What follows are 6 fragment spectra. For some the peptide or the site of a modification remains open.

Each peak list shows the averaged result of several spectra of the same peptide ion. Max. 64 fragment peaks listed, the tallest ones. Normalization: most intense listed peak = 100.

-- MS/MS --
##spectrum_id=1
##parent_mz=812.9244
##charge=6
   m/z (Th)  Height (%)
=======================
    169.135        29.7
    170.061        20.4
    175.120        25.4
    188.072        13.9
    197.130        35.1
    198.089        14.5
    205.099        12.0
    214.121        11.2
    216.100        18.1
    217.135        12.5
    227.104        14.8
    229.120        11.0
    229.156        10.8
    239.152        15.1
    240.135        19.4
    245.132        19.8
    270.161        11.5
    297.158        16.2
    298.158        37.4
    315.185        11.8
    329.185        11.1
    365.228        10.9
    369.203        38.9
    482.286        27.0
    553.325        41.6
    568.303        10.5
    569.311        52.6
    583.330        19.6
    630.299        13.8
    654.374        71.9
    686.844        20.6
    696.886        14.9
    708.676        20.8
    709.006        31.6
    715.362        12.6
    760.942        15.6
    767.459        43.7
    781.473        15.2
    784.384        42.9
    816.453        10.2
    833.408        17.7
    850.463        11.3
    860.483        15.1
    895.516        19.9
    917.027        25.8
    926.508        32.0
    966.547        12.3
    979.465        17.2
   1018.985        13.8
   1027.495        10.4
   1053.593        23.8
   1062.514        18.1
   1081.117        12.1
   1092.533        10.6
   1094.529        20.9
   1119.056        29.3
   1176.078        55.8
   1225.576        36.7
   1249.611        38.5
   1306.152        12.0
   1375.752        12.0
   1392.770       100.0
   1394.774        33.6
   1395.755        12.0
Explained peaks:
| m/z | ion |
|---|---|
| 175.120 | y1+ +R |
| 369.203 | y3+ +GH |
| 482.286 | y4+ +I |
| 553.325 | y5+ +A |
| 654.374 | y6+ +T |
| 767.459 | y7+ +L |
| 895.516 | y8+ +Q |
| 966.547 | y9+ +A |
| 1053.593 | y10+ +S |
| 1392.770 | y13+ +PEL |
| 696.886 | y13++ |
| 760.942 | y14++ +K |
| 860.483 | y16++ +AQ |
| 917.027 | y17++ +L |
| 315.185 | b2+ +WK |
| 630.299 | b11++ |
| 686.844 | b12++ +L |
| 715.362 | b13++ +G |
| 1062.514 | b21++ |
| 708.676 | b21+++ |
| 1119.056 | b22++ +L |
| 1375.752 | y13-NH3+ |
| 816.453 | y15-NH3++ |
| 298.158 | b2-NH3+ |
| 227.104 | int. PE |
| 229.120 | int. LN[Deamidated] |
| 709.006 | b21+++ M+1 |
Sequence: WKMDGNKQEAALGAGAAHSEALN[Deamidated]FIVN[Deamidated]TILAQKPELSAQLTAIGHR
Reliability: 0.85
Molecular formula: C214H343N61O67S
Calculated mass: 4871.5029 Da
Bonds covered: 19 of 45

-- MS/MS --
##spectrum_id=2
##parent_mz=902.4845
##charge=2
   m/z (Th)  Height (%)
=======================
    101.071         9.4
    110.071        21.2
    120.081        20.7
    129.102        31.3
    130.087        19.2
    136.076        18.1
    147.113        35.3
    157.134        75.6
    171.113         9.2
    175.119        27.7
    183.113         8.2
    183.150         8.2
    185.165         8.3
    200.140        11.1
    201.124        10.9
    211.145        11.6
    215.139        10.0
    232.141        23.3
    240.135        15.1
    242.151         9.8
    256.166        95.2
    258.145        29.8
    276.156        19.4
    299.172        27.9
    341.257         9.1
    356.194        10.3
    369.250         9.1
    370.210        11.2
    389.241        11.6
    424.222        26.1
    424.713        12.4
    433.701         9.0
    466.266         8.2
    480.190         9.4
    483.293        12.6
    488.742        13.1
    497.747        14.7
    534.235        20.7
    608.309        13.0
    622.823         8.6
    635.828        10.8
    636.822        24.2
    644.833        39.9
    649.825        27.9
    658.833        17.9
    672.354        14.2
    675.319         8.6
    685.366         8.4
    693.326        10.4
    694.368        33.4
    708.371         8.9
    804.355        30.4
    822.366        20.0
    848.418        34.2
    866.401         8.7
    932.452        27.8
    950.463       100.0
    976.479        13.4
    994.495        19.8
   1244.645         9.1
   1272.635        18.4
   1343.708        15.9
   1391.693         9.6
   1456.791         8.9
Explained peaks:
| m/z | ion |
|---|---|
| 147.113 | y1+ +K |
| 276.156 | y2+ +E |
| 389.241 | y3+ +I |
| 256.166 | b3+ +ALA |
| 369.250 | b4+ +I |
| 483.293 | b5+ +N |
| 129.102 | y1-H2O+ |
| 130.087 | y1-NH3+ |
| 258.145 | y2-H2O+ |
| 466.266 | b5-NH3+ |
| 157.134 | a2+ |
| 341.257 | a4+ |
| 240.135 | int. PAA |
| 299.172 | int. AIN |
| 480.190 | int. NLVD[Cation:K] |
Sequence: ALAINLVDPAAAGTVIEK with a potassium ion in place of a proton (+37.956 Da) (unlocalised)
Reliability: 0.90

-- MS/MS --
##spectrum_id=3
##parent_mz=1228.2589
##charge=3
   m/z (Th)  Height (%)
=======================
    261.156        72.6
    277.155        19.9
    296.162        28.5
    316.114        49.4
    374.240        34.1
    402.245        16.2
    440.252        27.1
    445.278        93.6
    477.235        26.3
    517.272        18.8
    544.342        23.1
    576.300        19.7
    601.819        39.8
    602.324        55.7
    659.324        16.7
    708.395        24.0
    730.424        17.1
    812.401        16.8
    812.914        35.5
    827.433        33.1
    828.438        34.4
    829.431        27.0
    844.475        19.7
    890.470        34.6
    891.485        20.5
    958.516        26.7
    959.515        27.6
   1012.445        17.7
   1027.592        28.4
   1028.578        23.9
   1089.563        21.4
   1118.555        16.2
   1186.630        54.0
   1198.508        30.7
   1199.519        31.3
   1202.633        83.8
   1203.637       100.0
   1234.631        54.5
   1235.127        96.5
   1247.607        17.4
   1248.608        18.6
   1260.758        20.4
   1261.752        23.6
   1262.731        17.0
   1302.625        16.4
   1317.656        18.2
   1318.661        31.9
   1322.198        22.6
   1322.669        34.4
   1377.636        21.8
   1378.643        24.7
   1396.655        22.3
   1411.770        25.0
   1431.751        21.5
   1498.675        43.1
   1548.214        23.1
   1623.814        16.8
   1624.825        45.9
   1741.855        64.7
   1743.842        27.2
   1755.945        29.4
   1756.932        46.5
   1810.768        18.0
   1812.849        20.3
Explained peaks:
| m/z | ion |
|---|---|
| 402.245 | y3+ +QVR |
| 517.272 | y4+ +D |
| 890.470 | y7+ +PYL |
| 1118.555 | y9+ +NN |
| 1247.607 | y10+ +E |
| 1810.768 | y15+ |
| 277.155 | b2+ +YL |
| 1377.636 | y11-NH3+ |
| 891.485 | y7+ M+1 |
| 1248.608 | y10+ M+1 |
| 1378.643 | y11-NH3+ M+1 |
Sequence: YLSFLTLKPTM[Oxidation]YIAN[Deamidated]VN[Deamidated]EDGFENNPYLDQVR
Reliability: 0.55

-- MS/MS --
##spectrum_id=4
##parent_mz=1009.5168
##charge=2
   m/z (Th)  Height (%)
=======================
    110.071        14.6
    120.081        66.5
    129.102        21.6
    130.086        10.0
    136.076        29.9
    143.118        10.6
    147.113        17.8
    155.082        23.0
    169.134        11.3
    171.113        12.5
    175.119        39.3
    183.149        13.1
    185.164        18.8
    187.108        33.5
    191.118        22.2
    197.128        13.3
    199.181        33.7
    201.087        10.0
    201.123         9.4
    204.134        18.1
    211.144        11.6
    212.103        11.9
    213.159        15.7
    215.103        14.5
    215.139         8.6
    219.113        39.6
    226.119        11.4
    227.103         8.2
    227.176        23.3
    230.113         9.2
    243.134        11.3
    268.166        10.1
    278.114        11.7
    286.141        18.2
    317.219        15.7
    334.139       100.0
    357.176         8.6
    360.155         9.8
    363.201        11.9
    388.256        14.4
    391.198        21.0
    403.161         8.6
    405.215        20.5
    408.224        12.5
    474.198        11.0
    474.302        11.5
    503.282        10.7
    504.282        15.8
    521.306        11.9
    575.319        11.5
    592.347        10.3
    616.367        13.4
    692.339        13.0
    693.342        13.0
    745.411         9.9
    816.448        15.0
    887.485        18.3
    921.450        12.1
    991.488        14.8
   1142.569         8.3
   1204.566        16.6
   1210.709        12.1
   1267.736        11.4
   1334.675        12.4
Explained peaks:
| m/z | ion |
|---|---|
| 147.113 | y1+ +K |
| 204.134 | y2+ +G |
| 317.219 | y3+ +L |
| 388.256 | y4+ +A |
| 503.282 | y5+ +D |
| 616.367 | y6+ +L |
| 745.411 | y7+ +E |
| 816.448 | y8+ +A |
| 887.485 | y9+ +A |
| 1210.709 | y12+ +PLL |
| 1267.736 | y13+ +G |
| 219.113 | b2+ +FA |
| 334.139 | b3+ +D |
| 129.102 | y1-H2O+ |
| 130.086 | y1-NH3+ |
| 187.108 | y2-NH3+ |
| 191.118 | a2+ |
| 226.119 | int. AGP |
| 268.166 | int. GPL |
| 357.176 | int. DALG |
| 120.081 | F immonium |
Sequence: FADV[Oxidation]AC[Carbamidomethyl]AGPLLAAELDALGK
Reliability: 0.99
Molecular formula: C89H144N22O29S
Calculated mass: 2017.0190 Da
Bonds covered: 13 of 19

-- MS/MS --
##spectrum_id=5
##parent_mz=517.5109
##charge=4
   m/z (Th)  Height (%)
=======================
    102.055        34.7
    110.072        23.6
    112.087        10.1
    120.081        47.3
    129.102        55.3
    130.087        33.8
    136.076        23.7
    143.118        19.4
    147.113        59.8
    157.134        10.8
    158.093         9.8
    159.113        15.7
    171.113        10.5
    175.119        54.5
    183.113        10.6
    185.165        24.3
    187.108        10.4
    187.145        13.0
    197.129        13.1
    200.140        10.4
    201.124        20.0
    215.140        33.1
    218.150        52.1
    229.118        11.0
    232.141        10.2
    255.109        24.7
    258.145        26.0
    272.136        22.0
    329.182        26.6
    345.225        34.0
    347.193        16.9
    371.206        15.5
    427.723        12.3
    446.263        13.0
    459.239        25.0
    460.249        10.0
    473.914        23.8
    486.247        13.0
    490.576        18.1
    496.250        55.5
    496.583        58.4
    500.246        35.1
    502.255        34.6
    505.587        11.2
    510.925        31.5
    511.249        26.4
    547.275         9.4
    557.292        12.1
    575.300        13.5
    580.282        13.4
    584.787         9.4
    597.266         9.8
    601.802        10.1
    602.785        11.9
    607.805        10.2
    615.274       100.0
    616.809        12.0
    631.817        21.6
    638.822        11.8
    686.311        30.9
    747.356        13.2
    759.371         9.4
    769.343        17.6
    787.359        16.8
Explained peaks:
| m/z | ion |
|---|---|
| 147.113 | y1+ +K |
| 218.150 | y2+ +A |
| 347.193 | y3+ +E |
| 446.263 | y4+ +V |
| 769.343 | y7+ +GDE[Cation:Na] |
| 272.136 | b2+ +DR |
| 371.206 | b3+ +V |
| 500.246 | b4+ +E |
| 615.274 | b5+ +D |
| 686.311 | b6+ +A |
| 787.359 | b7+ +T |
| 129.102 | y1-H2O+ |
| 130.087 | y1-NH3+ |
| 200.140 | y2-H2O+ |
| 201.124 | y2-NH3+ |
| 329.182 | y3-H2O+ |
| 255.109 | b2-NH3+ |
| 759.371 | a7+ |
| 102.055 | E immonium |
| 112.087 | R-NH3 immonium |
Sequence: DRVEDATLVLSVGDEVEAK with a sodium ion in place of a proton (+21.982 Da); the site is not settled
Reliability: 0.99

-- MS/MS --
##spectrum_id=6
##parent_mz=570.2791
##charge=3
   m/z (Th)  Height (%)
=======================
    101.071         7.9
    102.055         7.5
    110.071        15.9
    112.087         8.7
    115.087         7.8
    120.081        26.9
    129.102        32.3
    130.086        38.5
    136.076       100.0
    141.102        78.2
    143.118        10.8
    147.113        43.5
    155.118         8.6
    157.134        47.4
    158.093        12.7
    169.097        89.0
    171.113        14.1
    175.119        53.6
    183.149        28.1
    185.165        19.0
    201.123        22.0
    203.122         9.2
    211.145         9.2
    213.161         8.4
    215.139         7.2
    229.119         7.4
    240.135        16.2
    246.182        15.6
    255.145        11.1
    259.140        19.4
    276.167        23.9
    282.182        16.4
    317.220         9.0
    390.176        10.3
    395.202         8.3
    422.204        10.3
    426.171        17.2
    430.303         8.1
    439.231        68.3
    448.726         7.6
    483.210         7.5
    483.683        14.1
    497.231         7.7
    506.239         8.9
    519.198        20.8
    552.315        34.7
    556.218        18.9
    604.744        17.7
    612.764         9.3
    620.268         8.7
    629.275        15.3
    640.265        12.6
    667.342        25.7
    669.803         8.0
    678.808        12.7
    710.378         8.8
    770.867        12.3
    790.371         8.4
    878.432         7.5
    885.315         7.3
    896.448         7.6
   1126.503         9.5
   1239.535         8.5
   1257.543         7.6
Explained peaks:
| m/z | ion |
|---|---|
| 147.113 | y1+ +K |
| 246.182 | y2+ +V |
| 317.220 | y3+ +A |
| 430.303 | y4+ +L |
| 710.378 | y6+ +LE[Cation:K] |
| 896.448 | y8+ +AD |
| 448.726 | y8++ |
| 506.239 | y9++ +D |
| 1126.503 | y10+ +D |
| 1257.543 | y11+ +M |
| 629.275 | y11++ |
| 678.808 | y12++ +V |
| 770.867 | y14++ +AI |
| 169.097 | b2+ +AP |
| 240.135 | b3+ +A |
| 129.102 | y1-H2O+ |
| 130.086 | y1-NH3+ |
| 878.432 | y8-H2O+ |
| 497.231 | y9-H2O++ |
| 1239.535 | y11-H2O+ |
| 620.268 | y11-H2O++ |
| 669.803 | y12-H2O++ |
| 141.102 | a2+ |
| 282.182 | int. PAI |
Sequence: APAIVMDDADLELAVK plus a potassium ion in place of a proton (+37.956 Da), site not determined
Reliability: 0.75
Other candidates: APAIVMDDADIELAVK + a potassium ion in place of a proton (+37.956 Da) (site open) (confidence 0.20)

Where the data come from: The specimen is from Escherichia coli. Fragmentation | HCD.